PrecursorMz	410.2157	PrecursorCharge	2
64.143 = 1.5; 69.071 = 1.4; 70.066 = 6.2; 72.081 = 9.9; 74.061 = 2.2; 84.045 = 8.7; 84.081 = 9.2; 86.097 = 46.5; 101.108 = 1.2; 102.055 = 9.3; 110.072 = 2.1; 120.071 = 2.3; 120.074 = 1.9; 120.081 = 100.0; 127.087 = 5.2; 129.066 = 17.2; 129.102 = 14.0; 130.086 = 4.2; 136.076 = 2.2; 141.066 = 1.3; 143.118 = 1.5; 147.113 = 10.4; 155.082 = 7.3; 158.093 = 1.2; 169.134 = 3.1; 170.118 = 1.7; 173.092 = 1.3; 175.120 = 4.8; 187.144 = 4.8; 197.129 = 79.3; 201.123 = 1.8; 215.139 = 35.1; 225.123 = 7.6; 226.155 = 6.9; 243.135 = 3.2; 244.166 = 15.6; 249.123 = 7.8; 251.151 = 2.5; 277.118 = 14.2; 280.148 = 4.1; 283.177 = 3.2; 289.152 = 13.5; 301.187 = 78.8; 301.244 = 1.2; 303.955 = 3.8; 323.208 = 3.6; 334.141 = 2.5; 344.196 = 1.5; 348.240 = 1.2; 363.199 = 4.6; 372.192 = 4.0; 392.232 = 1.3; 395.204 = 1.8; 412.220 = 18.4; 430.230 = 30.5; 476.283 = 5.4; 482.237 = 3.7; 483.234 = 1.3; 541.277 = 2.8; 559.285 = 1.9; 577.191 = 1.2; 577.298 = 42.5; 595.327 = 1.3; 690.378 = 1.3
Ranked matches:
#1 EIFEGPK (confidence 0.99)
PTMs: none
Molecular formula: C38H58N8O12
Monoisotopic mass: 818.4174 Da
Precursor error: -0.7 ppm
Backbone bonds with an ion: 6 of 6
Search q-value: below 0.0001
Source protein: Myomesin-1 (Myom1, Q62234)
Residues: 1265-1271
Stretches of unproven order: none
Assignments:
70.066  P immonium
84.045  E-H2O immonium
84.081  K-NH3 immonium
86.097  L/I immonium
101.108  K immonium
102.055  a1
120.081  F immonium
127.087  int GP-CO
129.102  y1-H2O
130.086  y1-NH3
147.113  y1
155.082  int GP
215.139  a2
225.123  b2-H2O
226.155  y2-H2O
243.135  b2
244.166  y2
249.123  int FE-CO
277.118  int FE
280.148  y5-H2O^2+
283.177  y3-H2O
289.152  y5^2+
301.187  y3
334.141  int FEG
372.192  b3-H2O
412.220  y4-H2O
430.230  y4
559.285  y5-H2O
577.298  y5
690.378  y6

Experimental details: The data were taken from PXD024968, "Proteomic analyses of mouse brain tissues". This sample is of Mus musculus origin. Proteins were proteolysed with trypsin. Spectra were recorded on Q Exactive HF using HCD fragmentation.